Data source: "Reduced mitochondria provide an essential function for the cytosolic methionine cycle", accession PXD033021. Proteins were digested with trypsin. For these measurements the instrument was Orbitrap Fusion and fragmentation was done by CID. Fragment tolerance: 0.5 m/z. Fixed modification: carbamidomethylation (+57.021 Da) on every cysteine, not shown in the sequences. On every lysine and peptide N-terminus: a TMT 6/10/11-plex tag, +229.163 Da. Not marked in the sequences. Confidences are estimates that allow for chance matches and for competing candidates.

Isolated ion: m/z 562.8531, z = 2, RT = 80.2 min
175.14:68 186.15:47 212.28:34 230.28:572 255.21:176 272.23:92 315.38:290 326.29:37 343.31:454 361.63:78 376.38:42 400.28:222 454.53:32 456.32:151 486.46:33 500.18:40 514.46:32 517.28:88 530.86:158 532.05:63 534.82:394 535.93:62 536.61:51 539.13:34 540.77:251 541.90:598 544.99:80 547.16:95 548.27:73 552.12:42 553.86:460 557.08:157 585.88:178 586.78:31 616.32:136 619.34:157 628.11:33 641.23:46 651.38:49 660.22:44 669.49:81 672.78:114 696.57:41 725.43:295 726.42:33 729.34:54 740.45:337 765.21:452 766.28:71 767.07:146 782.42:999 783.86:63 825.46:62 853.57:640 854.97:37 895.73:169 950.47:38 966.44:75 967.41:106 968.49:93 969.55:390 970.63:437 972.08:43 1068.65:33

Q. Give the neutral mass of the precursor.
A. 1123.692 Da, obtained as 2 × (m/z − 1.00728).

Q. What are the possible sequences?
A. IGPATALPR [secure, 99%]

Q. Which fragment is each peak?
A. y1 175.14, y2-NH3 255.21, y2 272.23, b1 343.31, b2 400.28, y4 456.32, parent-H2O++ 553.86, b5-H2O 651.38, b5 669.49, y7 725.43, y7 isotope 726.42, b6 740.45, y8 782.42, b7 853.57, b8 950.47

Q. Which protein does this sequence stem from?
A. U4/U6.U5 tri-snRNP-associated protein 1 (PAPYR_5853, A0ABQ8UGU2), residues 507 to 515.

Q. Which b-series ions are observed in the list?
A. b1, b2, b5, b6, b7 and b8.